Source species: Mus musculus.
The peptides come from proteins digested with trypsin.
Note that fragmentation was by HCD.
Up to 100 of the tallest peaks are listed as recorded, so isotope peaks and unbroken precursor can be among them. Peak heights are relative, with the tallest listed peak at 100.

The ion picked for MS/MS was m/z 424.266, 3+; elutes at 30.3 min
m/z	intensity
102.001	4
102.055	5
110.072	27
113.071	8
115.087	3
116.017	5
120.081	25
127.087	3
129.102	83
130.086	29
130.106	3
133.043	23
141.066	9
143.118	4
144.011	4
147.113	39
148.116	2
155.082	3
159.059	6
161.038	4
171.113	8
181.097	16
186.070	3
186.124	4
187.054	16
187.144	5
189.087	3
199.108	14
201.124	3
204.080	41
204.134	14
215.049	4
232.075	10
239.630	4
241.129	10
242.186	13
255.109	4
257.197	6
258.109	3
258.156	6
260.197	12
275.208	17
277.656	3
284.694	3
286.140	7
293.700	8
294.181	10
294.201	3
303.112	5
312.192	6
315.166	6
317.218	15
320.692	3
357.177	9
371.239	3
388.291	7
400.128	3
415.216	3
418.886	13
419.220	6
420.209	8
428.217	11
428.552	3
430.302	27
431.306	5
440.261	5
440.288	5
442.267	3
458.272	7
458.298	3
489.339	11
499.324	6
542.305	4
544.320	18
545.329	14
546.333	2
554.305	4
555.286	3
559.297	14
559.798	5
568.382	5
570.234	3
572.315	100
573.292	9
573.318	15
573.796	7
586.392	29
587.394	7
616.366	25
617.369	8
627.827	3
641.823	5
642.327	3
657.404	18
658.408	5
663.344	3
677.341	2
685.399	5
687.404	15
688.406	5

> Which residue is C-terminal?
Lysine, written K.

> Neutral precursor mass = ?
That works out to 1269.776 Da: (m/z − 1.00728) × 3.

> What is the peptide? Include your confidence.
TRISNIPTIKK, 99%

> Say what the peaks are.
129.102 → y1-18
130.086 → y1-17
130.106 → y1-18 iso1
147.113 → y1
148.116 → y1 iso1
186.124 → b3^2
241.129 → b2-17
257.197 → y2-18
258.156 → b2
275.208 → y2
277.656 → b5-18^2
284.694 → y5-18^2
293.700 → y5^2
294.181 → int. IPT-18
294.201 → y5^2 iso1
312.192 → int. IPT
315.166 → int. ISN
371.239 → b3
388.291 → y3
440.261 → b4-18
440.288 → int. PTIK
442.267 → y8-17^2
458.272 → b4
489.339 → y4
544.320 → a5
554.305 → b5-18
555.286 → b5-17
568.382 → y5-18
572.315 → b5
573.318 → b5 iso1
586.392 → y5
587.394 → y5 iso1
657.404 → a6
658.408 → a6 iso1
685.399 → b6
Further peaks fit a co-eluting peptide: C(cam)AADLGLK (2+), giving b2 232.075, y2 260.197, b3 303.112, y3 317.218, y4 430.302, y5 545.329, y6 616.366, y7 687.404